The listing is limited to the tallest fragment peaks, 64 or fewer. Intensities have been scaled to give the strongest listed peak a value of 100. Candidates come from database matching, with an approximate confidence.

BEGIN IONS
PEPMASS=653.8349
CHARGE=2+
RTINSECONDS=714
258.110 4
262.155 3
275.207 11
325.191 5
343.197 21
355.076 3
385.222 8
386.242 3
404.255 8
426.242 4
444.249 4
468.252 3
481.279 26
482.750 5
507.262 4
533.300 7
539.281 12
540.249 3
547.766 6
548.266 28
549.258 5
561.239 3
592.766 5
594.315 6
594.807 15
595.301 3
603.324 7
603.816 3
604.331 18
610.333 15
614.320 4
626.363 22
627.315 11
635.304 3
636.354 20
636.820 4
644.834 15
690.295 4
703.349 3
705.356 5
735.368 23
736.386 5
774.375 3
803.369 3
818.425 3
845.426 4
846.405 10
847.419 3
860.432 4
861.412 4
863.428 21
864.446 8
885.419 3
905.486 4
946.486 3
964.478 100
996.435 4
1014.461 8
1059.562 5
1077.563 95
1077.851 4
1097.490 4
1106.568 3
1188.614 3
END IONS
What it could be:
1. TQITQMAEEKK: very high
Formula: C54H95N15O20S
Calculated mass: 1305.6599 Da
Intensity explained: 63%
Cleavages seen: 9 of 10
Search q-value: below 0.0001
Protein match: Translation initiation factor IF-2 (infB, Q1DAM6)
Residues: 480-490
Species: Myxococcus xanthus
Stretches of unproven order: none
Peaks accounted for: 275.207 = y2, 325.191 = b3-H2O, 343.197 = b3, 386.242 = y3-H2O, 404.255 = y3, 426.242 = b4-H2O, 444.249 = b4, 482.750 = y8++, 533.300 = y4, 539.281 = y9++, 594.315 = y10-H2O++, 594.807 = y10-NH3++, 603.324 = y10++, 604.331 = y5, 644.834 = prec-H2O++, 703.349 = b6, 735.368 = y6, 774.375 = b7, 845.426 = y7-H2O, 846.405 = y7-NH3, 863.428 = y7, 885.419 = b8-H2O, 964.478 = y8, 1014.461 = b9-H2O, 1059.562 = y9-H2O, 1077.563 = y9, 1188.614 = y10-NH3

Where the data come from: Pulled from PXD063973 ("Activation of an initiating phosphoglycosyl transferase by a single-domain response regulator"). Sample: Myxococcus xanthus DK 1622. Sample conditions: strain: DK1622 background; material: cells. Proteins were cut into peptides with trypsin. Fragmentation: HCD; instrument: Orbitrap Exploris 480.